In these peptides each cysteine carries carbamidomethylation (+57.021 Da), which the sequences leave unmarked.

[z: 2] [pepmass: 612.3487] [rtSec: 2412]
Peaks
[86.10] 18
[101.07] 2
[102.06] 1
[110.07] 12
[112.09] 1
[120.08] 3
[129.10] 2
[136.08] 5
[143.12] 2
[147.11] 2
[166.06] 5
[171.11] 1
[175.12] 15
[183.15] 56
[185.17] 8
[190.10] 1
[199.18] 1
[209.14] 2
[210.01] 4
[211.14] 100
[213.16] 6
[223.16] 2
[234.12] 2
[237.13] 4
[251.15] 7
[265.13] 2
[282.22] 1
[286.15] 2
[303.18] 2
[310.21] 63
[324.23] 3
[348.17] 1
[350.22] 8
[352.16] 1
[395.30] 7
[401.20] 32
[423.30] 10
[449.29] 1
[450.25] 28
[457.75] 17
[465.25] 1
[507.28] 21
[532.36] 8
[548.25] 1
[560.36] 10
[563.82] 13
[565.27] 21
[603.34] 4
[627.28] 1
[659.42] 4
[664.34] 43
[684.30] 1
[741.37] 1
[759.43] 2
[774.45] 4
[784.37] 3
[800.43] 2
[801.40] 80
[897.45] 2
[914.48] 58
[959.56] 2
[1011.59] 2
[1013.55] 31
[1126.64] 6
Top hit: PLVLHVDFQR [very high, 99%]
Modifications: none; Precursor mass error: +0.5 ppm; Intensity explained: 94%; Backbone bonds with an ion: 9 of 9; Protein match: Large ribosomal subunit protein bL25 (rplY, Q0KEP9); Position in protein: 83-92; Species: Cupriavidus necator; Neutral mass: 1222.683 Da
What each peak is:
m/z 175.12: y1
m/z 303.18: y2
m/z 450.25: y3
m/z 565.27: y4
m/z 664.34: y5
m/z 801.40: y6
m/z 401.20: y6(2+)
m/z 914.48: y7
m/z 457.75: y7(2+)
m/z 1013.55: y8
m/z 507.28: y8(2+)
m/z 1126.64: y9
m/z 563.82: y9(2+)
m/z 211.14: b2
m/z 310.21: b3
m/z 423.30: b4
m/z 560.36: b5
m/z 659.42: b6
m/z 774.45: b7
m/z 286.15: y2-17
m/z 548.25: y4-17
m/z 784.37: y6-17
m/z 897.45: y7-17
m/z 183.15: a2
m/z 282.22: a3
m/z 395.30: a4
m/z 532.36: a5
m/z 603.34: parent-18(2+)
m/z 185.17: internal LV-28
m/z 209.14: internal HV-28
m/z 213.16: internal LV
m/z 223.16: internal LH-28
m/z 237.13: internal HV
m/z 251.15: internal LH
m/z 350.22: internal VLH
m/z 352.16: internal HVD
m/z 449.29: internal VLHV
m/z 465.25: internal LHVD
m/z 86.10: imm. L/I
m/z 101.07: imm. Q
m/z 110.07: imm. H
m/z 112.09: imm. R-17
m/z 120.08: imm. F

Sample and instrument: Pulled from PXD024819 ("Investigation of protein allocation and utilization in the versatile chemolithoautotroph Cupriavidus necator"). Source organism: Cupriavidus necator H16. Sample conditions: strain: H16 (DSM 428); genome: GCA_000009285.2; material: whole cells; setting: chemostat steady state; medium: minimal medium, ammonium limitation (fructose carbon source); dilution rate: 0.25 per hour. The peptides result from digestion with trypsin. Peptides were fragmented with HCD and the spectra were recorded on Q Exactive HF.